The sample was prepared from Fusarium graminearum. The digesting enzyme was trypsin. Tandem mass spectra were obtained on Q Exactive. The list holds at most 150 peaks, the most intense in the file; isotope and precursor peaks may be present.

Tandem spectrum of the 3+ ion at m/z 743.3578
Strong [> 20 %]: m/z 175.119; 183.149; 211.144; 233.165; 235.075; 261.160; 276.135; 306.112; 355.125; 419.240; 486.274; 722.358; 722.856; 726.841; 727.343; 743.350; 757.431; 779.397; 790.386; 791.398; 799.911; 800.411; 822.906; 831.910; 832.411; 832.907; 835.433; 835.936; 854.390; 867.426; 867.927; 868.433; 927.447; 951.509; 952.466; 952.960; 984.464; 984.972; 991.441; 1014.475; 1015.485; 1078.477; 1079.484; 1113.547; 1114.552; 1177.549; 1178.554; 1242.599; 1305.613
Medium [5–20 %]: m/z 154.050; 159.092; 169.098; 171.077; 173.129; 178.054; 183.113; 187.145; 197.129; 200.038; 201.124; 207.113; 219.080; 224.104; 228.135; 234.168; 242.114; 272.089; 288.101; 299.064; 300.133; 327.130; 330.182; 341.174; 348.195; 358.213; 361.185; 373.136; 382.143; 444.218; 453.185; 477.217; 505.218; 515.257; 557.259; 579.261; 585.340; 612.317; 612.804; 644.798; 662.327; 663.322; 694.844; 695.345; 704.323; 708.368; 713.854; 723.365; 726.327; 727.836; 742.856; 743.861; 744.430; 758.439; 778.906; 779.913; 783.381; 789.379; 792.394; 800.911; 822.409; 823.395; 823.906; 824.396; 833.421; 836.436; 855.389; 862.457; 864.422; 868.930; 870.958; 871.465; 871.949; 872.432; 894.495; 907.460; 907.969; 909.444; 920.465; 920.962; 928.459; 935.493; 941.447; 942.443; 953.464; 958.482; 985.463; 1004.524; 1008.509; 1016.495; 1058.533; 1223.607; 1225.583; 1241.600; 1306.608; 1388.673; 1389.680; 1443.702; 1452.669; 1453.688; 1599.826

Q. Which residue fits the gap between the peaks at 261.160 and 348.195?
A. A difference of 87.035 is observed; it matches serine (S), residue mass 87.032.

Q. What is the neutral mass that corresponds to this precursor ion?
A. Neutral mass = 3 × (m/z − 1.00728) = 2227.052 Da.

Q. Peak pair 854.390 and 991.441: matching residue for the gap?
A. The difference is 137.051, which corresponds to histidine (H), residue mass 137.059.

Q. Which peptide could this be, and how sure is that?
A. IFSM[Oxidation]APLFQVSHQFAM[Oxidation]GER (firm, 99%)

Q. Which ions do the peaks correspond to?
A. 175.119 = y1, 361.185 = y3, 579.261 = y5, 726.327 = y6, 854.390 = y7, 991.441 = y8, 1078.477 = y9, 1177.549 = y10, 1305.613 = y11, 1452.669 = y12, 726.841 = y12 2+, 783.381 = y13 2+, 831.910 = y14 2+, 867.426 = y15 2+, 984.464 = y17 2+, 261.160 = b2, 348.195 = b3, 663.322 = b6, 515.257 = y5-CH4SO, 662.327 = y6-CH4SO, 790.386 = y7-CH4SO, 927.447 = y8-CH4SO, 1014.475 = y9-CH4SO, 1113.547 = y10-CH4SO, 1241.600 = y11-CH4SO, 644.798 = y11-NH3 2+, 1388.673 = y12-CH4SO, 694.844 = y12-CH4SO 2+, 799.911 = y14-CH4SO 2+, 822.906 = y14-H2O 2+, 823.395 = y14-NH3 2+, 835.433 = y15-CH4SO 2+, 952.466 = y17-CH4SO 2+, 330.182 = b3-H2O, 477.217 = b4-H2O, 233.165 = a2, 288.101 = SM[Oxidation]A-H2O internal, 306.112 = SM[Oxidation]A internal, 358.213 = PLF internal, 382.143 = FSM[Oxidation] internal, 453.185 = FSM[Oxidation]A internal, 486.274 = PLFQ internal, 585.340 = PLFQV internal, 234.168 = a2 isotope, 695.345 = y12-CH4SO 2+ isotope, 727.343 = y12 2+ isotope, 800.411 = y14-CH4SO 2+ isotope, 800.911 = y14-CH4SO 2+ 2nd isotope, 832.411 = y14 2+ isotope, 832.907 = y14 2+ 2nd isotope, 835.936 = y15-CH4SO 2+ isotope, 836.436 = y15-CH4SO 2+ 2nd isotope, 855.389 = y7 isotope, 867.927 = y15 2+ isotope, 868.433 = y15 2+ 2nd isotope, 868.930 = y15 2+ 3rd isotope, 952.960 = y17-CH4SO 2+ isotope, 953.464 = y17-CH4SO 2+ 2nd isotope, 984.972 = y17 2+ isotope, 1015.485 = y9-CH4SO isotope, 1016.495 = y9-CH4SO 2nd isotope, 1079.484 = y9 isotope, 1114.552 = y10-CH4SO isotope, 1178.554 = y10 isotope, 1242.599 = y11-CH4SO isotope, 1306.608 = y11 isotope, 1389.680 = y12-CH4SO isotope

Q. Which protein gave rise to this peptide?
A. Translocase of outer membrane 40 kDa subunit (FUG_LOCUS421448, A0A2H3HET7, Gibberella zeae), residues 73 to 91.